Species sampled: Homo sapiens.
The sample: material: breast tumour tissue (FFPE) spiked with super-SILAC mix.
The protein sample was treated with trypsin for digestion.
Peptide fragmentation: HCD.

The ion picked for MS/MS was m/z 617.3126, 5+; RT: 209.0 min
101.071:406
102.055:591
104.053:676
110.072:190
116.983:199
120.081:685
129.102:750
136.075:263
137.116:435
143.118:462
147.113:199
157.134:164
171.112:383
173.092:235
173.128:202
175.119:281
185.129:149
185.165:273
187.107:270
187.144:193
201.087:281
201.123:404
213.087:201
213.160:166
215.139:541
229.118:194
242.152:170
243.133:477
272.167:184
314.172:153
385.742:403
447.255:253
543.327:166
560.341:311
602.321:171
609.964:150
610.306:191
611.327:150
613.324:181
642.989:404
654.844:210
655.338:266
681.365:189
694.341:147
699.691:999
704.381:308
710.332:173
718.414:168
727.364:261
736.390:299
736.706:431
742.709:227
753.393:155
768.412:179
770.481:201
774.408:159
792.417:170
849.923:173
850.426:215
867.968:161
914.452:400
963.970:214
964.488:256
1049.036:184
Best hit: LEAELGNMQGLVEDFKNKYEDEINKR (fairly high)
PTMs: none
Monoisotopic mass: 3081.5077 Da
Share of listed intensity explained: 42%
Bond coverage: 11 of 25
Protein's organism: Homo sapiens
Annotation:
- imm(Q), 101.071
- imm(E), 102.055
- imm(M), 104.053
- imm(F), 120.081
- imm(Y), 136.075
- y1, 175.119
- a2, 215.139
- b2, 243.133
- b3, 314.172
- y14+++, 609.964
- b6, 613.324
- y15+++, 642.989
- y17+++, 699.691
- b7-NH3, 710.332
- b7, 727.364
- y6, 774.408
- y12++, 792.417
- y13++, 849.923
- y13++ M+1, 850.426
- y14++, 914.452
- y15++, 963.970
- y17++, 1049.036